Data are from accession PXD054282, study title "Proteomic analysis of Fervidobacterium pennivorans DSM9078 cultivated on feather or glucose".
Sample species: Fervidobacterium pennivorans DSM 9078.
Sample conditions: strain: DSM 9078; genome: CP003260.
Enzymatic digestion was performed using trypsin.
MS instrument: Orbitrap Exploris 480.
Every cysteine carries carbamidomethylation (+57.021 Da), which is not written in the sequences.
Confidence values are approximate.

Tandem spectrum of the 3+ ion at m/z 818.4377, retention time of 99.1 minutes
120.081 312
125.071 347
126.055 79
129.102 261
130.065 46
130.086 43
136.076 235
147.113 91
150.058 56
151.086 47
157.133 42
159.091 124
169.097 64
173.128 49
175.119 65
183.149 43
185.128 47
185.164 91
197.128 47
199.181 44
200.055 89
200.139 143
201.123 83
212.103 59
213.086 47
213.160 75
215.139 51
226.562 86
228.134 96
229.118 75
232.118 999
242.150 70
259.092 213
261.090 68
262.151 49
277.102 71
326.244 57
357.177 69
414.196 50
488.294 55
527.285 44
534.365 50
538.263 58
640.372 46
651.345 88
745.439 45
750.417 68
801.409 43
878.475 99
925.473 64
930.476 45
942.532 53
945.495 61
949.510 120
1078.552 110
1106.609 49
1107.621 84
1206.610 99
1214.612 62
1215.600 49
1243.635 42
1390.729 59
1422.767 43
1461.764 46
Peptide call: IVLLVMDGIGDLPNEEGVTPLMK [strong]
Theoretical neutral mass: 2452.2957 Da
Precursor error: -1.8 ppm
Backbone bonds with an ion: 6 of 22
From protein: Probable 2,3-bisphosphoglycerate-independent phosphoglycerate mutase (apgM, H9UC07)
Protein positions: 20-42
Species: Fervidobacterium pennivorans
Neutral mass: 2452.291 Da
Ions assigned: 129.10 y1-H2O | 130.09 y1-NH3 | 147.11 y1 | 185.16 a2 | 213.16 b2 | 326.24 b3 | 488.29 y4 | 745.44 y7 | 1214.61 y11